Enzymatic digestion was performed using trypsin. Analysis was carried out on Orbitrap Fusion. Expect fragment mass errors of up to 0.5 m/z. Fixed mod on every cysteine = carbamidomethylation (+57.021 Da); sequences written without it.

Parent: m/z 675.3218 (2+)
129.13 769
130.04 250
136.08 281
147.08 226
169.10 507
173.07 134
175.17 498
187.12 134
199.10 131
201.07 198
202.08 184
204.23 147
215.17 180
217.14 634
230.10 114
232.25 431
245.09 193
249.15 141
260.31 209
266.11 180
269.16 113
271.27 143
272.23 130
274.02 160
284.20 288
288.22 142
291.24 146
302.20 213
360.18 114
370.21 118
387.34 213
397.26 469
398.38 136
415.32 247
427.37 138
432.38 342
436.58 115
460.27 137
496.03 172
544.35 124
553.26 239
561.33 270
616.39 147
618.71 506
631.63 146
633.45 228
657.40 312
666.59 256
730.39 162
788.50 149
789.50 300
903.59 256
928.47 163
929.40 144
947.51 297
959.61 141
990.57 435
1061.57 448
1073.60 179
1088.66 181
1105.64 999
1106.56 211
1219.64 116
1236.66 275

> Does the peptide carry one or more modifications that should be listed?
Negative.

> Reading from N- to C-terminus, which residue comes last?
Arginine, written R.

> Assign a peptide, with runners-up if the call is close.
IMDSNDLEKER - almost certain, 99%

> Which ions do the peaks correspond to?
y1 (175.17) | y3 (432.38) | y6 (789.50) | y7 (903.59) | y8 (990.57) | y8(2+) (496.03) | y9 (1105.64) | y10 (1236.66) | y10(2+) (618.71) | b2 (245.09) | b3 (360.18) | y3-NH3 (415.32) | y5-NH3 (657.40) | y10-NH3 (1219.64) | a2 (217.14) | b5 or y4 (561.33) | precursor-H2O(2+) (666.59) | y9 isotope (1106.56)

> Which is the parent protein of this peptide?
Large ribosomal subunit assembly factor BipA (bipA, P57508), residues 42 to 52.

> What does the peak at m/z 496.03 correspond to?
m/z: 496.03 | Ion: y8(2+) | Description: the last 8 residues (SNDLEKER), charge 2+